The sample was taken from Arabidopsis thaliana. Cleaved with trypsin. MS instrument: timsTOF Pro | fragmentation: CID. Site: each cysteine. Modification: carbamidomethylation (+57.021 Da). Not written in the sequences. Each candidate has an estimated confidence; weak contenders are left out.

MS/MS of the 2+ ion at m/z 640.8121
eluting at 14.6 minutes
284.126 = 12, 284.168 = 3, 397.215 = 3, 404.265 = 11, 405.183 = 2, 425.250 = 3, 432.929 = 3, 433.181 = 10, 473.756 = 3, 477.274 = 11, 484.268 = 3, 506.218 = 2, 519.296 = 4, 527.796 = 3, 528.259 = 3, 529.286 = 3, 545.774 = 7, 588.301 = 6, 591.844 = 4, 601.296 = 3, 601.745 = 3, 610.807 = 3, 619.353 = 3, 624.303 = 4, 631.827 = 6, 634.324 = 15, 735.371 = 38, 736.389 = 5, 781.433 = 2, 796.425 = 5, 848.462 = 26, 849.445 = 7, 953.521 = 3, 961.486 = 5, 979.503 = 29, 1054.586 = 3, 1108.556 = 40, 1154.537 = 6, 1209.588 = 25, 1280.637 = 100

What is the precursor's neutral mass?
Multiplying (m/z − 1.00728) by 2 gives a neutral mass of 1279.610 Da.

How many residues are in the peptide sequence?
11 amino acid residues.

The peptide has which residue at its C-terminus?
It is lysine (K).

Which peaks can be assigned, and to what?
m/z 404.265: y3 +TRK
m/z 519.296: y4 +D
m/z 634.324: y5 +D
m/z 735.371: y6 +T
m/z 848.462: y7 +L
m/z 979.503: y8 +M
m/z 1108.556: y9 +E
m/z 1209.588: y10 +T
m/z 433.181: b4
m/z 961.486: y8-H2O
m/z 545.774: y9-H2O++
m/z 284.126: b3-H2O
m/z 528.259: b5-H2O
m/z 405.183: a4
m/z 1280.637: p

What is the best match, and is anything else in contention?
{"ATEMLTDDTRK": "99%"}

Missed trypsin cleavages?
1 skipped, after R10.

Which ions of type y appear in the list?
y3, y4, y5, y6, y7, y8, y9 and y10.

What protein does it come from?
Protein LNK4 (LNK4, Q9FL48), residues 187 to 197; it is shared, with other genes numbering 1.